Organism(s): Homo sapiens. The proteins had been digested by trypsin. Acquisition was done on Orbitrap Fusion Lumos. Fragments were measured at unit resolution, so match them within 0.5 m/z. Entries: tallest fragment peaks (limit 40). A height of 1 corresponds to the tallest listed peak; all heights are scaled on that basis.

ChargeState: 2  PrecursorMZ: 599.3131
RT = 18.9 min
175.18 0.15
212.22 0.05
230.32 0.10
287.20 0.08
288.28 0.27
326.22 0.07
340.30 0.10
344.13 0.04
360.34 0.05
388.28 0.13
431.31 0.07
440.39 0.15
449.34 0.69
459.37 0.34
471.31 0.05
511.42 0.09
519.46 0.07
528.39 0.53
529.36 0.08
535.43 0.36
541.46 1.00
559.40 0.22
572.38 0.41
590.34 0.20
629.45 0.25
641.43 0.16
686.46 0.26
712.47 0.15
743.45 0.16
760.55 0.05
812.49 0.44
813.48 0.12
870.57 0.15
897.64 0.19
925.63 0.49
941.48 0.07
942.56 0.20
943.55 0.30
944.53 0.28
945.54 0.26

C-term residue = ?
R (arginine).

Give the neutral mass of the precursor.
Neutral mass = 2 × (m/z − 1.00728) = 1196.612 Da.

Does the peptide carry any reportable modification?
Yes. To be listed: a TMT 6/10/11-plex tag on the N-terminus and phosphorylation on S8.

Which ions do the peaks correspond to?
y1 +R (175.18), y2 +I (288.28), b1 +[TMT6plex]-G (287.20), b2 +T (388.28), b3 +A (459.37), b4 +L (572.38), b5 +G (629.45), b6 +G (686.46), b7 +G (743.45), y5-H3PO4 (471.31), y6-H3PO4 (528.39), y7-H3PO4 (641.43), y8-H3PO4 (712.47), b8-H3PO4 (812.49), b9-H3PO4 (925.63), a2 (360.34), a3 (431.31), prec-H2O 2+ (590.34), y6-H3PO4 M+1 (529.36)

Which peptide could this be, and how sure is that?
[TMT6plex]-GTALGGGS[Phospho]IR - secure

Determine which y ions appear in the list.
y1 and y2.

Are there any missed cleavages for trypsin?
None.

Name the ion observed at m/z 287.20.
The peak at m/z 287.20 comes from b1, that is, the first residue (G), charge 1+.